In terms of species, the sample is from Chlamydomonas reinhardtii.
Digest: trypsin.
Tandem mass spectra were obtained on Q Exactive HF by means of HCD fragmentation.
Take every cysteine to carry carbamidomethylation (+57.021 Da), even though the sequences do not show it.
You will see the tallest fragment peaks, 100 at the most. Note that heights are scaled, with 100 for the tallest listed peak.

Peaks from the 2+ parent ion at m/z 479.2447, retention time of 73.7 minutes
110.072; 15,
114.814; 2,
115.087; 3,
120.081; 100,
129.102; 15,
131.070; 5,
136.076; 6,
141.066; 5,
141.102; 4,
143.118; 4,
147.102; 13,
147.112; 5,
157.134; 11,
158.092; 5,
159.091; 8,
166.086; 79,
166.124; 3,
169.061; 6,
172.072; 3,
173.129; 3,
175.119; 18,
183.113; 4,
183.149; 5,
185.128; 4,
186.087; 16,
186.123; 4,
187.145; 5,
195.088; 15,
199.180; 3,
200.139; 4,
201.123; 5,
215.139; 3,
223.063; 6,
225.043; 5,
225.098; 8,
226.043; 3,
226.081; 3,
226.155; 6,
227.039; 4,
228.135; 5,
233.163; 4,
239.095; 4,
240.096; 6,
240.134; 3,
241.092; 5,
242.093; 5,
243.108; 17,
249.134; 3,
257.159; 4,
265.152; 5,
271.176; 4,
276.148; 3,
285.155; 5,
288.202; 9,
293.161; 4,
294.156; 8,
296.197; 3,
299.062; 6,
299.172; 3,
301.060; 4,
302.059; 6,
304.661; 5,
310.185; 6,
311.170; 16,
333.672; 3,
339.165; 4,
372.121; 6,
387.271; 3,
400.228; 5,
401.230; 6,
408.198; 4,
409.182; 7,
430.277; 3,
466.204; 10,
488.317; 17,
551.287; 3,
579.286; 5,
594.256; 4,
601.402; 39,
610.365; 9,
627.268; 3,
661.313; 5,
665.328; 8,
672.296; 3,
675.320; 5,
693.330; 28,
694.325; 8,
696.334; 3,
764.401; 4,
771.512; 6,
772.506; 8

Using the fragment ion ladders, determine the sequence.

The precursor appears at m/z 479.2447 with charge 2+; its neutral mass is 956.475 Da.

b series from the N-terminal end, starting value H+ (1.007):
b2 195.088: +194.081 = possibly G + H (order not shown)
b3 294.156: +99.068 = V
b4 409.182: +115.026 = D
b5 466.204: +57.022 = G
b6 579.286: +113.082 = L/I
b 693.330: +114.044 = tentatively N, or G + G
What is left from the last b ion to MH+ less water: 246.14 = possibly F + V (order not shown)

So far the sequence reads <194.081>VDGL<114.044><246.14>, with masses in place of the unread parts. I and L are not distinguished.

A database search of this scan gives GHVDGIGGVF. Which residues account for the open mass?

The gap of 194.081 is GH, calculated 194.080.
The gap of 114.044 is GG, calculated 114.043.
The gap of 246.14 is VF, calculated 246.137.
Total: 956.472 Da calculated, 956.475 Da from the precursor.

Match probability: 0.99
Peak labels: 110.072 = imm H | 120.081 = imm F | 166.086 = y1 | 195.088 = b2 | 228.135 = internal GIG | 265.152 = y2 | 276.148 = b3-H2O | 285.155 = internal GIGG | 294.156 = b3 | 409.182 = b4 | 466.204 = b5 | 579.286 = b6 | 675.320 = b8-H2O | 693.330 = b8